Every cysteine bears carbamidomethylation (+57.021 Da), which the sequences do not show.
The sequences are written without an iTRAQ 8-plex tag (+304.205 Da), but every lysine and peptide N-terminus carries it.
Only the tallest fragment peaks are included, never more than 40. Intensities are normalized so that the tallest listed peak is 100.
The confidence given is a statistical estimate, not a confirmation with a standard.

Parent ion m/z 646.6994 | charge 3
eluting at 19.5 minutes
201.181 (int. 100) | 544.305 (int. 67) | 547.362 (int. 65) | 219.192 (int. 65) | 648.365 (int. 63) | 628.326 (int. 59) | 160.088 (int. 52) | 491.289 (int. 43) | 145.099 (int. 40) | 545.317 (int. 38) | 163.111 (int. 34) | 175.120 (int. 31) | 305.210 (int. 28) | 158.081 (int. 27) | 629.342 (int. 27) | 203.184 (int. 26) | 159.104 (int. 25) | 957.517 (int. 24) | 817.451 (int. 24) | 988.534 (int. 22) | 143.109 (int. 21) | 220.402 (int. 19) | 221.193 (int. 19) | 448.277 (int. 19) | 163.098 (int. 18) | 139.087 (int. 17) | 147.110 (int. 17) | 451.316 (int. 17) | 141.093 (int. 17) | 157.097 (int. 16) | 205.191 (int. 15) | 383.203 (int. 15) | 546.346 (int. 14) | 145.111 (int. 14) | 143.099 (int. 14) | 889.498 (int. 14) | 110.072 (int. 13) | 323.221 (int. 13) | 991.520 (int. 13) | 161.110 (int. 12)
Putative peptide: KEDGVVSSQPQR (doubtful, 35%); or anything else (leaning, 65%)
Fragment assignments: 175.120 y1 | 957.517 y9 | 491.289 b3 2+ | 383.203 y3-NH3 | 305.210 whole tag

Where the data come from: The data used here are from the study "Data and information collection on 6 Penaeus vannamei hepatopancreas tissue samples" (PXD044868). The biological material was derived from Penaeus vannamei. Sample conditions: material: hepatopancreas; treatment: white spot syndrome virus infection; time: 12 h post infection. Proteolysis: trypsin. These spectra were measured on Q Exactive HF.